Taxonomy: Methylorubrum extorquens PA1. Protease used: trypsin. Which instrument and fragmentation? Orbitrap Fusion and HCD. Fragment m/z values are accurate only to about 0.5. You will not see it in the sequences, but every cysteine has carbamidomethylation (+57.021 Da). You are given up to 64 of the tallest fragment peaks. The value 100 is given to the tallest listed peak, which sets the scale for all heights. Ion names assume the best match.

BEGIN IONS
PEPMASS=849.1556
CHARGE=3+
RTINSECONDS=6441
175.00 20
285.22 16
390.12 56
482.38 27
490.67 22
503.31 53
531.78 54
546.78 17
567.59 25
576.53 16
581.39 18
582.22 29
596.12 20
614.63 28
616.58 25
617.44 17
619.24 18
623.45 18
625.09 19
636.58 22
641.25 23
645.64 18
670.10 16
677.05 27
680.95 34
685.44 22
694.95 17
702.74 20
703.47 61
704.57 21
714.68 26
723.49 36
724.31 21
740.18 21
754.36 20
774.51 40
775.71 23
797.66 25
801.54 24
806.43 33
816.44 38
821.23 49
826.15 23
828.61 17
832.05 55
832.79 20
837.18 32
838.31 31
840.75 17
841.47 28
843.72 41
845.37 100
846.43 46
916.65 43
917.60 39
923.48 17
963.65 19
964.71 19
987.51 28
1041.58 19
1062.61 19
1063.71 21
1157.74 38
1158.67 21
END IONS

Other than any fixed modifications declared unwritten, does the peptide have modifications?
No, there is none to report.

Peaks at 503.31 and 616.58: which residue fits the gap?
The match is leucine or isoleucine (L/I): gap 113.27, residue mass 113.08.

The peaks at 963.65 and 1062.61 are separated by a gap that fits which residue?
Between the peaks lies a gap of 98.96, matching valine (V), for which the residue mass is 99.07.

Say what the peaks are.
m/z 175.00: y1
m/z 390.12: y4
m/z 503.31: y5
m/z 616.58: y6
m/z 703.47: y7
m/z 774.51: y8
m/z 845.37: y9
m/z 916.65: y10
m/z 987.51: y11
m/z 1157.74: y13
m/z 619.24: b6
m/z 821.23: b8
m/z 963.65: b10
m/z 482.38: b10 2+
m/z 1062.61: b11
m/z 531.78: b11 2+
m/z 581.39: b12 2+
m/z 645.64: b14 2+
m/z 694.95: b15 2+
m/z 723.49: b16 2+
m/z 685.44: y7-H2O
m/z 636.58: b14-H2O 2+
m/z 714.68: b16-H2O 2+
m/z 806.43: b18-H2O 2+
m/z 704.57: y7 iso1
m/z 846.43: y9 iso1
m/z 1158.67: y13 iso1

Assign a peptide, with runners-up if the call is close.
- GTLHPLTTAAVVAGVGLAAAASLLGGTR - confident, 99%

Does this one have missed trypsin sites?
None were missed.

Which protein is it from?
Short-chain dehydrogenase (BK022_08710, A0A1S1P7C1), residues 316 to 343; the same sequence is also encoded elsewhere (other genes: 2).